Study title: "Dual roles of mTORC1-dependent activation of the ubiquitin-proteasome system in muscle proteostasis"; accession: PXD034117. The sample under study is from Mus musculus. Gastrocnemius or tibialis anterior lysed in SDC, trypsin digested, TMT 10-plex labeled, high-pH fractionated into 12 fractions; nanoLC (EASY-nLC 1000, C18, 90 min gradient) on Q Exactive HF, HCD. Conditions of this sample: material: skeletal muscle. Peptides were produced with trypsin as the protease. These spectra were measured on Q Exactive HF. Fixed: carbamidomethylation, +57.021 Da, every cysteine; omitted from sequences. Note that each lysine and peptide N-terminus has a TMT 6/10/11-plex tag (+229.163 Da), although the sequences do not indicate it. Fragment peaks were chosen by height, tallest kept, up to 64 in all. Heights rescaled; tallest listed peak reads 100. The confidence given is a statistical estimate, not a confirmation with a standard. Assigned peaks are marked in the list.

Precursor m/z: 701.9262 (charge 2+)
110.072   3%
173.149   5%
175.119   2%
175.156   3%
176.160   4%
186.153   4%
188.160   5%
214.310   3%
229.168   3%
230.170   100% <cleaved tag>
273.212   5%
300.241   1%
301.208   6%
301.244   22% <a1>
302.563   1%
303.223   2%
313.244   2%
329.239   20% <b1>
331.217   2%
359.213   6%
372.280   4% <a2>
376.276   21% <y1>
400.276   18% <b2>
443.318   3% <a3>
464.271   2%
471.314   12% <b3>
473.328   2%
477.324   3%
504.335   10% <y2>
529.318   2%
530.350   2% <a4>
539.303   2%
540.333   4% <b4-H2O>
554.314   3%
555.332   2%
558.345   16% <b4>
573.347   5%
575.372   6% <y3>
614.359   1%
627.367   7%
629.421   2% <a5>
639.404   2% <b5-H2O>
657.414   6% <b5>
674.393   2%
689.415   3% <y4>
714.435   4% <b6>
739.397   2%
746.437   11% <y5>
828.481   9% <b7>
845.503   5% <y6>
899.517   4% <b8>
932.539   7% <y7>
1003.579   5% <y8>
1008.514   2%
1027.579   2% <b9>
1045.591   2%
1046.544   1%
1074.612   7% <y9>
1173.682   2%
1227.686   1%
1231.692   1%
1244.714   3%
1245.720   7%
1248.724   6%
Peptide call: VAASVGNAQK - very high
Modified residues: only the fixed ones; Precursor mass error: +2.3 ppm; Matched intensity: 73%; Protein's organism: Mus musculus; Precursor neutral mass: 1401.838 Da; Residues the ladder does not order: none